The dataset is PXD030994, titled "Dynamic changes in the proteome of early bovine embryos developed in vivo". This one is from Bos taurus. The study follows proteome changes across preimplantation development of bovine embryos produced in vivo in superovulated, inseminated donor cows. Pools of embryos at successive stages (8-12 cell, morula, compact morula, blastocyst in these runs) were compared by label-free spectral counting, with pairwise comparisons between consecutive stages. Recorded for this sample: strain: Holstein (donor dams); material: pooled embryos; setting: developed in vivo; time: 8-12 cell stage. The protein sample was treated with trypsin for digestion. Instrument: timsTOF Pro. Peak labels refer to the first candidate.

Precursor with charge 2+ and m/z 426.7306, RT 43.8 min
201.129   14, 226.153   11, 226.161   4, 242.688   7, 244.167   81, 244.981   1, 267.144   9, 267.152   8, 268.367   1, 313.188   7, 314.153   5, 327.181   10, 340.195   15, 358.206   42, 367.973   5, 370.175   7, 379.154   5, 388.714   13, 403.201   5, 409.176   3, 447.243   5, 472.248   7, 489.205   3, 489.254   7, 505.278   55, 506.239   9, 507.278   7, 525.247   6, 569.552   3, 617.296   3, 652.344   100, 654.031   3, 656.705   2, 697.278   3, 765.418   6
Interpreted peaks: 244.167 y_2 +PK, 652.344 y_6, 765.418 y_7 +L, 472.248 b_5, 226.153 y_2-H2O
Rank 1: SLSPSHPK, probable
PTMs: none
Chemical formula: C37H61N11O12
Share of listed intensity explained: 43%
Bond coverage: 4 of 7
Protein match: Microtubule associated protein 7 (MAP7, A0AAF6DLK6)
Position in protein: 345-352
Organism: Bos taurus
Precursor neutral mass: 851.447 Da